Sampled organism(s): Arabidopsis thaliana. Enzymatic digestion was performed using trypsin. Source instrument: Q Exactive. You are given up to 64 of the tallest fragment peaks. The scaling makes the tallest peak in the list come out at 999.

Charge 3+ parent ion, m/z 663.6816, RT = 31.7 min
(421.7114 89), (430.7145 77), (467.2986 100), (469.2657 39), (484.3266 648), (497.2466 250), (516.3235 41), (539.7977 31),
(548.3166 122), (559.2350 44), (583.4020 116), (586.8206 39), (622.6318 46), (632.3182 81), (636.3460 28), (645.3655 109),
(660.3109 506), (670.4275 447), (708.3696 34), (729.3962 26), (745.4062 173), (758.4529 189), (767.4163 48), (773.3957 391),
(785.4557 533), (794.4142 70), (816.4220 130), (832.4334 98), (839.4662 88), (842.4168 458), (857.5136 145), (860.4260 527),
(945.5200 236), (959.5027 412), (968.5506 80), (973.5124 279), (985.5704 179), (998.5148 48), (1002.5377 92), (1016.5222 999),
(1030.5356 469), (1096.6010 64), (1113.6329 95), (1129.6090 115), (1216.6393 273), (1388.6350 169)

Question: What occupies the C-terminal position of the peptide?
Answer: That is arginine (R).

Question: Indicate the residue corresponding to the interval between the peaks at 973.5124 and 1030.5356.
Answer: They sit 57.0232 apart, and that matches glycine (G) (residue mass 57.0215).

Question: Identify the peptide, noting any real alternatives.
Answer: RNPEYISLGC[Propionamide]DSVPVLR
Confidence: 0.90

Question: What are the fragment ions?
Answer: y4+ (484.3266), y5+ (583.4020), y6+ (670.4275), y7+ (785.4557), y8+ (959.5027), y9+ (1016.5222), y10+ (1129.6090), y11+ (1216.6393), b4+ (497.2466), b5+ (660.3109), b6+ (773.3957), b7+ (860.4260), b7++ (430.7145), b8+ (973.5124), b9+ (1030.5356), y4-NH3+ (467.2986), y9-H2O+ (998.5148), b7-H2O+ (842.4168), b7-H2O++ (421.7114), b12-H2O+ (1388.6350), a5+ (632.3182), a6+ (745.4062), a7+ (832.4334), a8+ (945.5200), a9+ (1002.5377)

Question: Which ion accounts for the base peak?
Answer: What appears at m/z 1016.5222 is y9+, namely the last 9 residues (GCDSVPVLR), charge 1+.